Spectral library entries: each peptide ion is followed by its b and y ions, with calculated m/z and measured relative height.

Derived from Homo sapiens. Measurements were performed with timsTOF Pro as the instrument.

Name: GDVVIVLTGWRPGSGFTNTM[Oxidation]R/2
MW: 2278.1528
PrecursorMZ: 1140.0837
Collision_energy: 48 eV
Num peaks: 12
272.124 976 b3
371.193 694 b4
423.202 423 y3
484.277 999 b5
583.345 799 b6
638.293 588 y5
696.429 341 b7
854.498 540 b9
929.415 423 y8
1040.578 235 b10
1083.489 364 y10
1196.679 423 b11

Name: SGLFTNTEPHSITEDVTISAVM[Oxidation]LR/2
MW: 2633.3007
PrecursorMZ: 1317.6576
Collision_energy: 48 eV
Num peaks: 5
805.460 605 y7
947.447 920 b9
1005.576 289 y9
1284.622 999 b12
1350.693 289 y12

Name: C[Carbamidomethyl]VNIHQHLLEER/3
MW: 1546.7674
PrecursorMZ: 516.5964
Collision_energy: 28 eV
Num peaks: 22
260.106 129 b2
304.162 233 y2
374.149 203 b3
398.719 185 y6++
433.204 652 y3
462.749 281 y7++
487.233 144 b4
501.751 197 b8++
531.278 332 y8++
546.288 458 y4
558.293 194 b9++
587.820 227 y9++
624.292 90 b5
644.841 999 y10++
659.372 188 y5
694.376 120 y11++
752.351 170 b6
796.431 182 y6
889.410 72 b7
924.490 239 y7
1061.549 174 y8
1115.578 30 b9

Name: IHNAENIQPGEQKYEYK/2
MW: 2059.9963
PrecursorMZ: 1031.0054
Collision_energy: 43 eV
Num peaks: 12
365.193 534 b3
436.230 198 b4
439.219 207 y3
565.273 86 b5
602.282 86 y4
679.316 999 b6
730.377 310 y5
792.400 207 b7
858.436 86 y6
920.458 413 b8
1141.552 508 y9
1269.611 284 y10

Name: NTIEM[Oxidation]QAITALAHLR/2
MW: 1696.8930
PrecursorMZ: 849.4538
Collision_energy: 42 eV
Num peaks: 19
216.098 781 b2
288.203 932 y2
329.182 655 b3
425.262 529 y3
458.225 781 b4
496.299 764 y4
605.260 571 b5
609.383 638 y5
680.420 411 y6
733.319 344 b6
781.468 999 y7
804.356 344 b7
894.552 596 y8
965.589 445 y9
1089.525 327 b10
1093.648 554 y10
1240.683 344 y11
1369.726 109 y12
1482.810 168 y13

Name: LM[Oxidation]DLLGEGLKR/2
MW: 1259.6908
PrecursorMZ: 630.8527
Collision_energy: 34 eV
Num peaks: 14
261.127 218 b2
303.214 122 y2
376.154 625 b3
416.298 29 y3
473.319 620 y4
489.238 236 b4
602.322 176 b5
602.362 125 y5
659.383 999 y6
772.468 677 y7
885.552 272 y8
958.491 91 b9
1000.579 288 y9
1147.614 67 y10

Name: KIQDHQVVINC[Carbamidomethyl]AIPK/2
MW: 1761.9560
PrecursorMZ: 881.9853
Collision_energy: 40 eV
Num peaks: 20
244.166 999 y2
357.250 275 y3
370.245 215 b3
428.287 238 y4
485.272 312 b4
588.317 215 y5
622.331 426 b5
702.360 234 y6
750.389 238 b6
815.444 215 y7
849.458 220 b7
914.513 137 y8
948.526 229 b8
1013.581 252 y9
1061.610 142 b9
1141.640 160 y10
1175.653 261 b10
1278.699 229 y11
1406.721 124 b12
1519.805 170 b13

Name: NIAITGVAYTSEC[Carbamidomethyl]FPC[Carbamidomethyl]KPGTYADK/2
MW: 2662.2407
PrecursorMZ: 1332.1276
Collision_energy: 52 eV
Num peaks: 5
570.325 999 b6
751.362 466 y7
879.457 666 y8
1136.541 633 y10
1572.682 483 y13